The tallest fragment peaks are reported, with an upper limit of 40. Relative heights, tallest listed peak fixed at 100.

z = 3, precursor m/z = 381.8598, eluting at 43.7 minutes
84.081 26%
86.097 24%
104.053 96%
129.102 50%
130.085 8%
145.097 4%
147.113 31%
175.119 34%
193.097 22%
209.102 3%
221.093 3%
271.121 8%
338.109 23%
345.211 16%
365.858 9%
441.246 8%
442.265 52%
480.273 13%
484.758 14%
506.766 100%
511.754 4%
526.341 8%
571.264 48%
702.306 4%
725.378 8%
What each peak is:
147.11,y(1) +K
345.21,y(3) +PT
442.27,y(4) +P
725.38,y(7) +PGE
441.25,y(8)++ +R
506.77,y(9)++ +M
702.31,b(6)
129.10,y(1)-H2O
130.09,y(1)-NH3
84.08,imm K-NH3
104.05,imm M
Candidate peptides:
#1 MMRPGEPPTK, confident, 99%
Elemental formula: C48H82N14O14S2
Precursor mass error: -0.1 ppm
Bonds covered: 6 of 9
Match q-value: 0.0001
Protein's organism: Pseudomonas putida
Order not fixed by the main ion series: P4-E6, P8-T9

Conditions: This sample is of Pseudomonas putida KT2440 origin. Conditions of this sample: strain: PaW85 (KT2440 isogenic); material: whole cells; genotype: truA deletion; medium: M9 glucose + casamino acids; time: mid-log phase. Enzyme used for proteolysis: trypsin. The measurements were made on LTQ Orbitrap XL.